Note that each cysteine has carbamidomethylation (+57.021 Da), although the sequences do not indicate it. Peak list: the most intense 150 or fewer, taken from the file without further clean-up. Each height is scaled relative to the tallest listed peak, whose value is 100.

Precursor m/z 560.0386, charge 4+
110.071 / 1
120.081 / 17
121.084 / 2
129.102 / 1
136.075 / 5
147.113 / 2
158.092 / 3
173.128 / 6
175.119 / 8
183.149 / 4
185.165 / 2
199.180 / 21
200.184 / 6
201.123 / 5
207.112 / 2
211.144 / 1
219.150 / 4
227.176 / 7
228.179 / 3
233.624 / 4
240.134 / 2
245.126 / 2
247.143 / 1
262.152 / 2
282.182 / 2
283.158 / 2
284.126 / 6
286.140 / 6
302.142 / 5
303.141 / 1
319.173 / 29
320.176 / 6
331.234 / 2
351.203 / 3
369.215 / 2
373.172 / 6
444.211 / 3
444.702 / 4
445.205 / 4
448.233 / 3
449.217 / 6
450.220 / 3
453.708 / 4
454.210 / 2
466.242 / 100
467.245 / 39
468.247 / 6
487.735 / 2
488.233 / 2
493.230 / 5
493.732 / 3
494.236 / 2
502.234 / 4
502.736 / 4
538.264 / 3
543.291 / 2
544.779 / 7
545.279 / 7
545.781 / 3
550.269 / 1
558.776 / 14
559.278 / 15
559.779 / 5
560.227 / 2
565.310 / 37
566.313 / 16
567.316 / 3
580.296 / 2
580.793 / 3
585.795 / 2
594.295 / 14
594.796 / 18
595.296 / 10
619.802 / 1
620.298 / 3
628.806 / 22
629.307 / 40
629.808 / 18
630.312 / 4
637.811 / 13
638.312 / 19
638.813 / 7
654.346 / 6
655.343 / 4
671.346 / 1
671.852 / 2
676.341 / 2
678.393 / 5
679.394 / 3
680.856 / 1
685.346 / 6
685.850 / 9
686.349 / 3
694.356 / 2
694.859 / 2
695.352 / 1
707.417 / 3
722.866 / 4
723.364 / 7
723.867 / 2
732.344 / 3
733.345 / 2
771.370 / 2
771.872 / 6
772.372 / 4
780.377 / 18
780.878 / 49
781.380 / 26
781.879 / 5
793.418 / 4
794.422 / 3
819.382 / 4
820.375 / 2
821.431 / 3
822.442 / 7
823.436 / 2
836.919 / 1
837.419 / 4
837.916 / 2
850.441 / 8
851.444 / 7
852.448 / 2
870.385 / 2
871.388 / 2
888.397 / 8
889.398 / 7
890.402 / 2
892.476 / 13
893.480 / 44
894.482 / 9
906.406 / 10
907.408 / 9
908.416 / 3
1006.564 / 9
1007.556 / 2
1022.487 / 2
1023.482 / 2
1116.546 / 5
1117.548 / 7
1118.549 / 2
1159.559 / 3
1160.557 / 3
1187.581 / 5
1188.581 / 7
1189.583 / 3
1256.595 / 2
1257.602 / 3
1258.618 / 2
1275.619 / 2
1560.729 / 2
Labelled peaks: [(175.119, "y1 +R"), (262.152, "y2 +S"), (319.173, "y3 +G"), (466.242, "y4 +F"), (233.624, "y4(2+)"), (565.310, "y5 +V"), (283.158, "y5(2+)"), (678.393, "y6 +L"), (793.418, "y7 +D"), (850.441, "y8 +G"), (538.264, "b5"), (732.344, "b7 +GH"), (819.382, "b8 +S"), (906.406, "b9 +S"), (453.708, "b9(2+)"), (502.234, "b10(2+) +P"), (1116.546, "b11 +L"), (1187.581, "b12 +A"), (594.295, "b12(2+)"), (637.811, "b13(2+) +S"), (694.356, "b14(2+) +L"), (722.866, "b15(2+) +G"), (780.377, "b16(2+) +D"), (836.919, "b17(2+) +L"), (158.092, "y1-NH3"), (245.126, "y2-NH3"), (448.233, "y4-H2O"), (449.217, "y4-NH3"), (284.126, "b3-H2O"), (888.397, "b9-H2O"), (444.702, "b9-H2O(2+)"), (493.230, "b10-H2O(2+)"), (1256.595, "b13-H2O"), (628.806, "b13-H2O(2+)"), (685.346, "b14-H2O(2+)"), (771.370, "b16-H2O(2+)"), (173.128, "int SL-CO"), (183.149, "int PL-CO"), (201.123, "int SL"), (211.144, "int PL"), (219.150, "int VF-CO"), (247.143, "int VF"), (282.182, "int PLA"), (286.140, "int LGD"), (369.215, "int SPLA"), (373.172, "int SLGD"), (110.071, "immonium H"), (120.081, "immonium F"), (121.084, "immonium F M+1"), (320.176, "y3 M+1"), (445.205, "b9-H2O(2+) M+1"), (450.220, "y4-NH3 M+1"), (454.210, "b9(2+) M+1"), (467.245, "y4 M+1"), (468.247, "y4 M+2"), (493.732, "b10-H2O(2+) M+1"), (494.236, "b10-H2O(2+) M+2"), (502.736, "b10(2+) M+1"), (566.313, "y5 M+1"), (567.316, "y5 M+2"), (594.796, "b12(2+) M+1"), (595.296, "b12(2+) M+2"), (638.312, "b13(2+) M+1"), (638.813, "b13(2+) M+2"), (679.394, "y6 M+1"), (685.850, "b14-H2O(2+) M+1"), (686.349, "b14-H2O(2+) M+2"), (694.859, "b14(2+) M+1"), (723.364, "b15(2+) M+1"), (723.867, "b15(2+) M+2"), (733.345, "b7 M+1"), (794.422, "y7 M+1"), (851.444, "y8 M+1"), (852.448, "y8 M+2"), (889.398, "b9-H2O M+1"), (890.402, "b9-H2O M+2"), (907.408, "b9 M+1"), (908.416, "b9 M+2"), (1117.548, "b11 M+1"), (1118.549, "b11 M+2"), (1188.581, "b12 M+1"), (1189.583, "b12 M+2")]
First choice: DSVVHGHSSPLASLGDLVFGSR
Certainty: confident, 99%
Modified residues: none
Formula: C97H153N29O32
Precursor error: +0.7 ppm
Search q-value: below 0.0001
Source protein: Maltose excess protein 1 (KIW84_075003, A0A9D4VSV7)
Protein's organism: Pisum sativum
Residues whose order the peaks leave open: D1-H5, G6-H7

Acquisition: Source organism: Lathyrus oleraceus. Recorded for this sample: material: chloroplast membrane fraction; extract: sucrose gradient membrane fraction, in-gel tryptic digest. Proteolysis: trypsin. Instrument used: Orbitrap Eclipse.